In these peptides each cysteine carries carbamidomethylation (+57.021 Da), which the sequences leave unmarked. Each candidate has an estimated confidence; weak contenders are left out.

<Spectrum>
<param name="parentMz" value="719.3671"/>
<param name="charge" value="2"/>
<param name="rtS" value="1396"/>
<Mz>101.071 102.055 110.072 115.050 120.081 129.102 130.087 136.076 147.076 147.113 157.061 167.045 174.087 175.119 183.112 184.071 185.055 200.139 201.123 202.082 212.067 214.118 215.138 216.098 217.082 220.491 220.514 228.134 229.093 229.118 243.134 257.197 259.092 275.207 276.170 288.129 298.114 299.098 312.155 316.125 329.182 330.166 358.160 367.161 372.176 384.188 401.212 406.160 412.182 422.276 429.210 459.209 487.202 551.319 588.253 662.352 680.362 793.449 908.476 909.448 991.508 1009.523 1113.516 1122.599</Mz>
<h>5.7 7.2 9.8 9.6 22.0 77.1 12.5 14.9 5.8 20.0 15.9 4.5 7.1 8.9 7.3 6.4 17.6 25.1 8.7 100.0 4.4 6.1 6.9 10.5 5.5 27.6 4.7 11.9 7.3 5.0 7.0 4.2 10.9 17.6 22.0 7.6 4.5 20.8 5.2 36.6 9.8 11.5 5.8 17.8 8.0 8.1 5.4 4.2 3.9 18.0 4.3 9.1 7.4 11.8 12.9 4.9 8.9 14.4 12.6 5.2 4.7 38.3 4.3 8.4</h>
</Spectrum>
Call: SNNITDIEEFKK
Posterior probability: 0.99
Other candidates: -
Modifications: none; Chemical formula: C62H100N16O23; Mass error: +3.4 ppm; Explained intensity: 78%; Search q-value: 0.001; Protein match: acetate--CoA ligase (PF3D7_0627800, C6KTB4); Position in protein: 896-907; Measured neutral mass: 1436.720 Da; Specificity: one end was not made by the enzyme; Order not fixed by the main ion series: S1-N2
Annotation: 102.06 (imm. E); 120.08 (imm. F); 129.10 (y1-H2O); 130.09 (y1-NH3); 147.11 (y1); 174.09 (a2); 184.07 (b2-H2O); 185.06 (b2-NH3); 200.14 (NI-CO internal); 201.12 (DI-CO internal); 202.08 (b2); 215.14 (IT internal); 217.08 (TD internal); 228.13 (NI internal); 229.09 (NN internal); 229.12 (DI internal); 243.13 (IE internal); 257.20 (y2-H2O); 259.09 (EE internal); 275.21 (y2); 276.17 (FK internal); 288.13 (a3); 298.11 (b3-H2O); 299.10 (b3-NH3); 312.16 (ITD-H2O internal); 316.13 (b3); 329.18 (NIT internal); 330.17 (ITD internal); 358.16 (DIE internal); 372.18 (IEE internal); 401.21 (a4); 406.16 (EEF internal); 412.18 (b4-NH3); 422.28 (y3); 429.21 (b4); 459.21 (TDIE internal); 487.20 (DIEE internal); 551.32 (y4); 662.35 (y5-H2O); 680.36 (y5); 793.45 (y6); 908.48 (y7); 991.51 (y8-H2O); 1009.52 (y8); 1122.60 (y9)

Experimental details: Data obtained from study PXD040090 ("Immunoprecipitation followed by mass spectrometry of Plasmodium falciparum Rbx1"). Species sampled: Plasmodium falciparum 3D7. Recorded for this sample: genotype: episomal PfRbx1-myc expression; treatment: Myc-Trap immunoprecipitation; extract: anti-Myc immunoprecipitate eluate. Digestion was done with trypsin. Setup: Q Exactive HF, HCD.